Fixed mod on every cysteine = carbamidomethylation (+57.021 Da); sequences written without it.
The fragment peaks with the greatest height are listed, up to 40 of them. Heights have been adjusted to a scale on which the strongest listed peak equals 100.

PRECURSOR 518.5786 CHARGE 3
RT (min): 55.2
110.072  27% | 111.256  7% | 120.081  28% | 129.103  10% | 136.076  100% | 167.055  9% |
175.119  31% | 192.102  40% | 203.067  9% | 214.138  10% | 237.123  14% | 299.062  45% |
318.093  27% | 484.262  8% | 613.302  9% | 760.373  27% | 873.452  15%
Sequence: YTSDDVLFETHAR [probable, 90%]
Calculated mass: 1552.7158 Da; Share of listed intensity explained: 71%; Backbone bonds with an ion: 5 of 12
Annotated peaks: 110.072 (imm(H)), 120.081 (imm(F)), 136.076 (imm(Y)), 175.119 (y1+), 203.067 (internal-SD), 237.123 (a2+), 318.093 (internal-SDD), 484.262 (y4+), 613.302 (y5+), 760.373 (y6+), 873.452 (y7+)

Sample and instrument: The sample is from Microbacterium sp. LEw-1055. Sample conditions: strain: Viu22. Proteins were subjected to digestion with trypsin. For these measurements the instrument was Q Exactive HF.